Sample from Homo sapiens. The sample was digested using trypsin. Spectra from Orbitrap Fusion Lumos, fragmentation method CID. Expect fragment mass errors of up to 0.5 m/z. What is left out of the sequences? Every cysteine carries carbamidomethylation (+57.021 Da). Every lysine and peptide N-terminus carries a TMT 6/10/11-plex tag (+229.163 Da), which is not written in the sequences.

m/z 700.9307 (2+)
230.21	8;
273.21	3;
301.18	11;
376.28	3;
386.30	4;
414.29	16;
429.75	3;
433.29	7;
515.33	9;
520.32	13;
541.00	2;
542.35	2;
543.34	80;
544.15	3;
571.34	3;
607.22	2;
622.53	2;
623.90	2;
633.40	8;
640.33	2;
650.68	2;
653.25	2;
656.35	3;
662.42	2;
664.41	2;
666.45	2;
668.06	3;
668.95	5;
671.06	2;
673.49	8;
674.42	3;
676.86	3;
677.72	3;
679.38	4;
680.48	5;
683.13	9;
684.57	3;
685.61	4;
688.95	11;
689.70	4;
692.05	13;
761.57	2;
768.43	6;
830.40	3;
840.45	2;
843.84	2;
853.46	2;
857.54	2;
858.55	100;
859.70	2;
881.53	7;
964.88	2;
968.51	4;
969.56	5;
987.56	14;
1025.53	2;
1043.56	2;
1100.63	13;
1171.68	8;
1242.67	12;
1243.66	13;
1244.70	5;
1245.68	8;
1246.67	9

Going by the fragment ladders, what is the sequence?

Precursor (2+) at m/z 700.9307: neutral mass 1399.847 Da.

Starting from water plus a proton (19.018), the y series reads from the C-terminus:
y1 376.28: +357.26 = K(+229.16)
y2 433.29: +57.01 = G
y3 520.32: +87.03 = S
y4 633.40: +113.08 = L/I
y5 761.57: +128.17 = Q
y6 858.55: +96.98 = P
y7 987.56: +129.01 = E
y8 1100.63: +113.07 = L/I
How far from the last y ion to MH+? 300.22 = A with the terminal +229.16

b ions read from the N-terminal end; the starting point is a proton (1.007):
b1 301.18: +300.17 = A with the terminal +229.16
b2 414.29: +113.11 = L/I
b3 543.34: +129.05 = E
b4 640.33: +96.99 = P
b5 768.43: +128.10 = Q
b6 881.53: +113.10 = L/I
b7 968.51: +86.98 = S
b8 1025.53: +57.02 = G
Last b ion to whole peptide (MH+, less water): 357.31 = K(+229.16)

The matching sequence is ALEPQLSGK, which has a calculated mass of 1399.844 Da. The mass differences alone cannot distinguish L from I.

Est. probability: 0.99
Ions assigned:
858.55  y(6)
543.34  b(3)
414.29  b(2)
987.56  y(7)
692.05  precursor-H2O++
520.32  y(3)
1100.63  y(8)
301.18  b(1)
515.33  a(3)
633.40  y(4)
881.53  b(6)
433.29  y(2)
768.43  b(5)
969.56  y(7)-H2O
968.51  b(7)
386.30  a(2)
376.28  y(1)
273.21  a(1)
544.15  b(3) iso1
429.75  y(6)++
761.57  y(5)
859.70  y(6) iso1
840.45  y(6)-H2O
1025.53  b(8)
640.33  b(4)